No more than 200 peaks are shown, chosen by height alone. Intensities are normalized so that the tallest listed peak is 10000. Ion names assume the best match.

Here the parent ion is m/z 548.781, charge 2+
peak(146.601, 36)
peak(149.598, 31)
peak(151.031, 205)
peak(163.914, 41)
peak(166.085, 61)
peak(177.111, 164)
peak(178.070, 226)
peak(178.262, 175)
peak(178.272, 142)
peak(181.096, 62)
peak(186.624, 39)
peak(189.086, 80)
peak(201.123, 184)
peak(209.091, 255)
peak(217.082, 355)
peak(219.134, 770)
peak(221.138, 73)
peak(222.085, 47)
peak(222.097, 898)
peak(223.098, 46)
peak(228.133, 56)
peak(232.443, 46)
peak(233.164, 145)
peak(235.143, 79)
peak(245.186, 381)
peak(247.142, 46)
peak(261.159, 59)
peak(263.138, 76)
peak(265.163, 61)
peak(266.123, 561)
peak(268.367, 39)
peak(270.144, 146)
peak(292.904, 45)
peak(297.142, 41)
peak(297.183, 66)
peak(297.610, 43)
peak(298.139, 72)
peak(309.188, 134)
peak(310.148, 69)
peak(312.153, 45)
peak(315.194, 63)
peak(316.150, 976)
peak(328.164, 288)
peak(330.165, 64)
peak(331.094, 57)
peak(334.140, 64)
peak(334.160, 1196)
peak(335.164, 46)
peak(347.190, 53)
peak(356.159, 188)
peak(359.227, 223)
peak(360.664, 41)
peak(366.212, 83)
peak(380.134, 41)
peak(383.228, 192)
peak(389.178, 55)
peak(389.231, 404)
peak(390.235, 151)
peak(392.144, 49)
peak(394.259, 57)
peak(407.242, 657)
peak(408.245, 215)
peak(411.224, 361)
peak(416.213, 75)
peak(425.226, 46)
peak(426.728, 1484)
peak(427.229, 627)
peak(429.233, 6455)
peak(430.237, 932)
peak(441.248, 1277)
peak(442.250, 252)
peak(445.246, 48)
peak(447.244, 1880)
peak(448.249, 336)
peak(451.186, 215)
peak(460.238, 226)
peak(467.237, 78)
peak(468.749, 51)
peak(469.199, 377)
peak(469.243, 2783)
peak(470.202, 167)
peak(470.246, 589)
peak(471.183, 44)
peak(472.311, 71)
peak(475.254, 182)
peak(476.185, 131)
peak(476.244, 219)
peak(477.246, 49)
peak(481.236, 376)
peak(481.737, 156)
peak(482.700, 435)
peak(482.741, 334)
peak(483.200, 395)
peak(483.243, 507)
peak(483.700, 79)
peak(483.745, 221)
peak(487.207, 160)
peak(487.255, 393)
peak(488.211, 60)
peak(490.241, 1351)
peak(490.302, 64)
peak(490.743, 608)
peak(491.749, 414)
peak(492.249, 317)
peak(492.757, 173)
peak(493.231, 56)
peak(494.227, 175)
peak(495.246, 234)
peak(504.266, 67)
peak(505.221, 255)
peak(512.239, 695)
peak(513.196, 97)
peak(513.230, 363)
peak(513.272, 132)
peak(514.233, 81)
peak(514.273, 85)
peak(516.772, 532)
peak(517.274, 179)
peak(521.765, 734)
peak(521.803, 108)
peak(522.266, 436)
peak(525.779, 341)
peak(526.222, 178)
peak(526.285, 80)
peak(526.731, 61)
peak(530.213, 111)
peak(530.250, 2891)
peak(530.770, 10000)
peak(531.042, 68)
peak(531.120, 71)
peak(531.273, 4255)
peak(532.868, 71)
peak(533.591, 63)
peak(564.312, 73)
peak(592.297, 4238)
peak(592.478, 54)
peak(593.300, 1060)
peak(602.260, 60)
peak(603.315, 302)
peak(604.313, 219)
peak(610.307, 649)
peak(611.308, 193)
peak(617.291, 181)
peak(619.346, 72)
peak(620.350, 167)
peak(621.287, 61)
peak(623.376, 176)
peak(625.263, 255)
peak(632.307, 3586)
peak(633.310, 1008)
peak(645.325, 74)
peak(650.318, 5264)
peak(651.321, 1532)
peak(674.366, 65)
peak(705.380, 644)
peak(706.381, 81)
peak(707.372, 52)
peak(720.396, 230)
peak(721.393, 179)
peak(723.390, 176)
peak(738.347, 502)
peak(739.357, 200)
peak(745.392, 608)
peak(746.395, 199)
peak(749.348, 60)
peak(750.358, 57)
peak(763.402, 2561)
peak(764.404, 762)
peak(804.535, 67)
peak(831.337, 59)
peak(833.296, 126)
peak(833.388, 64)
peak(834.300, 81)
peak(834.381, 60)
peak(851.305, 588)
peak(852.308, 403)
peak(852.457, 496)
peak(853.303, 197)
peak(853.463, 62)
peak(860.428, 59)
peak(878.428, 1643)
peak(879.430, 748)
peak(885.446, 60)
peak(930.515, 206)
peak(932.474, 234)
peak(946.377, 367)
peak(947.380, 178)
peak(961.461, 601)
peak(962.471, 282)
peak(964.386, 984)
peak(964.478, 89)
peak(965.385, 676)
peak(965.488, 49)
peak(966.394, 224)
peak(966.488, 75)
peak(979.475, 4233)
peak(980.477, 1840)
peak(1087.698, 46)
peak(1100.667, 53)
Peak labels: 219.134 = y(2); 334.160 = y(3); 447.244 = y(4); 610.307 = y(5); 723.390 = y(6); 487.255 = b(4); 650.318 = b(5); 763.402 = b(6); 878.428 = b(7); 979.475 = b(8); 201.123 = y(2)-H2O; 316.150 = y(3)-H2O; 429.233 = y(4)-H2O; 592.297 = y(5)-H2O; 705.380 = y(6)-H2O; 209.091 = b(2)-H2O; 356.159 = b(3)-H2O; 469.243 = b(4)-H2O; 632.307 = b(5)-H2O; 745.392 = b(6)-H2O; 961.461 = b(8)-H2O; 189.086 = int DT-CO; 217.082 = int DT; 233.164 = int FL-CO; 261.159 = int FL; 312.153 = int IDT-H2O; 330.165 = int IDT; 390.235 = int LYI; 493.231 = int YIDT; 335.164 = y(3)+i; 430.237 = y(4)-H2O+i; 448.249 = y(4)+i; 470.246 = b(4)-H2O+i; 593.300 = y(5)-H2O+i; 611.308 = y(5)+i; 633.310 = b(5)-H2O+i; 651.321 = b(5)+i; 706.381 = y(6)-H2O+i; 746.395 = b(6)-H2O+i; 764.404 = b(6)+i; 879.430 = b(7)+i; 962.471 = b(8)-H2O+i; 980.477 = b(8)+i
Top hit: EPFLYIDTV
Estimated confidence: 99%
Elemental formula: C53H77N9O16
Matched intensity: 50%
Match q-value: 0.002
Protein: Transmembrane protein 176B (TMEM176B, Q3YBM2)
Protein positions: 155-163
Organism: Homo sapiens

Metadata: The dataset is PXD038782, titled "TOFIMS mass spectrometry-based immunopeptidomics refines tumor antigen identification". The sample was obtained from Homo sapiens. Experimental condition: extract: HLA ligand immunoaffinity purification; method: Orbitrap Fusion Lumos DDA. Digestion enzyme: none used. The fragments were produced by CID.